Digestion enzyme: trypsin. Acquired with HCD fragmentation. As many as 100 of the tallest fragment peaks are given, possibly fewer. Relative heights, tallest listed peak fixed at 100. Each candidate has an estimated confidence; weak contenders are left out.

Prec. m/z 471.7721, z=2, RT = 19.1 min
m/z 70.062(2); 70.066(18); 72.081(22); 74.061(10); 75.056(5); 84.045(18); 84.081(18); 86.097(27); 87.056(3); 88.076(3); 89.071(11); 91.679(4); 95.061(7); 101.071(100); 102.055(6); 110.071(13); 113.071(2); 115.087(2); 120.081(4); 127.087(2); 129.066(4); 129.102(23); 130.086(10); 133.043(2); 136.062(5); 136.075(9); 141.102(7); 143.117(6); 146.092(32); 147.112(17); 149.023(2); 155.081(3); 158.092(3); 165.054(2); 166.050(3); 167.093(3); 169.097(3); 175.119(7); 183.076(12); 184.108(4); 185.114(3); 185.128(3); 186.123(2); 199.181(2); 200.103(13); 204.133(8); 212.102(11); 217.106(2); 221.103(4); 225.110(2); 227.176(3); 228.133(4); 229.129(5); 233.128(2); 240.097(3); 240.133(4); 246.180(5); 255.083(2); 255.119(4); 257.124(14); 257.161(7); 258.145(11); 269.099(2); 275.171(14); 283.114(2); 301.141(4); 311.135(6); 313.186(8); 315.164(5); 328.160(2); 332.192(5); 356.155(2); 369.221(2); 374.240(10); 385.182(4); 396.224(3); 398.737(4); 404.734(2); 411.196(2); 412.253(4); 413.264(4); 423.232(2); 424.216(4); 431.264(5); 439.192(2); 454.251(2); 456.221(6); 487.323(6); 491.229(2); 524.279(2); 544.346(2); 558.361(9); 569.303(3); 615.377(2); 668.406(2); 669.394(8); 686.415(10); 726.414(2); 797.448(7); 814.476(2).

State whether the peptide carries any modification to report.
Yep: carbamidomethylation on the N-terminus.

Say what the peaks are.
{"y(1)": 147.112, "y(2)": 275.171, "y(3)": 374.240, "y(4)": 487.323, "y(5)": 558.361, "y(6)": 686.415, "y(7)": 814.476, "b(1)": 129.066, "b(2)": 257.124, "b(3)": 385.182, "b(4)": 456.221, "b(5)": 569.303, "y(1)-H2O": 129.102, "y(1)-NH3": 130.086, "y(2)-H2O": 257.161, "y(2)-NH3": 258.145, "y(6)-NH3": 669.394, "y(7)-NH3": 797.448, "b(2)-NH3": 240.097, "b(4)-NH3": 439.192, "a(1)": 101.071, "a(2)": 229.129, "internal AL": 185.128, "internal QA": 200.103, "internal VQ": 228.133, "internal QAL": 313.186, "internal QQA": 328.160, "internal QALV": 412.253, "V immonium": 72.081, "Q-NH3 immonium": 84.045, "K-NH3 immonium": 84.081, "L/I immonium": 86.097}

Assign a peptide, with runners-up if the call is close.
* [Carbamidomethyl]-AQQALVQK (probable, 85%)
* another sequence or form (outside chance, 15%)

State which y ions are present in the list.
y1, y2, y3, y4, y5, y6 and y7.

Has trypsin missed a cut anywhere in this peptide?
Missed cleavages: none.